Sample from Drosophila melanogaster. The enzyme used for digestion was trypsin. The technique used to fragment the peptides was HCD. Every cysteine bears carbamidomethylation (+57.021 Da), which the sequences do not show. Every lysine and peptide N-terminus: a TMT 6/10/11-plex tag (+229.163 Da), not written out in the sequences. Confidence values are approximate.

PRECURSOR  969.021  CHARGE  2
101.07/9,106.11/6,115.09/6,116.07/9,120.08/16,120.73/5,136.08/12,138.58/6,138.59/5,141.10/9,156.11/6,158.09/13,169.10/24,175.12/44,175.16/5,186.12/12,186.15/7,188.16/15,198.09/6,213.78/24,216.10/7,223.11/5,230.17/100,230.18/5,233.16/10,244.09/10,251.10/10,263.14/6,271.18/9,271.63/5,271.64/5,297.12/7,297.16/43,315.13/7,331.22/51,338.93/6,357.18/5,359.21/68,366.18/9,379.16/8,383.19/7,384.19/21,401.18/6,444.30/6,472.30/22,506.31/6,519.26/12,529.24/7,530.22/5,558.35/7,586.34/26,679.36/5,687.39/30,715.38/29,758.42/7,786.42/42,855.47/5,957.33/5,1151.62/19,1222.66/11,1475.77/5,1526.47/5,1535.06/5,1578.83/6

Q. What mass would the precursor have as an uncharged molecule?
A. The m/z less the proton mass (1.00728), all multiplied by 2, is 1936.027 Da.

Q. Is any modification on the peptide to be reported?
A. No modification to report.

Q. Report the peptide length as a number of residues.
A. Length: 15 residues.

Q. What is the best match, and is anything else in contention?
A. EINEAPAQSYVAFLR
Estimated confidence: high
Other contenders: nothing close

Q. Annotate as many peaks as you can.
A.
y1	175.12
y4	506.31
y7	855.47
y10	1151.62
y11	1222.66
y14	1578.83
b1	359.21
b2	472.30
b3	586.34
b4	715.38
b5	786.42
y1-NH3	158.09
y2-NH3	271.18
a1	331.22
a2	444.30
a3	558.35
a4	687.39
a5	758.42
internal AP-CO	141.10
internal AP	169.10
internal QS-H2O	198.09
internal QS	216.10
internal SY-CO	223.11
internal NE	244.09
internal SY	251.10
internal YV	263.14
internal NEA-H2O	297.12
internal PAQ	297.16
internal NEA	315.13
internal INE	357.18
internal QSY	379.16
internal PAQS	384.19
immonium Q	101.07
immonium F	120.08
immonium Y	136.08
intact tag	230.17

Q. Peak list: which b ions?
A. b1, b2, b3, b4 and b5.

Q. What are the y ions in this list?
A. y1, y4, y7, y10, y11 and y14.

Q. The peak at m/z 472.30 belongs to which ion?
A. m/z 472.30: b2, the first 2 residues (EI), charge 1+.

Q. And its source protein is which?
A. GH14654p (GstE1, Q7KK90), residues 201 to 215.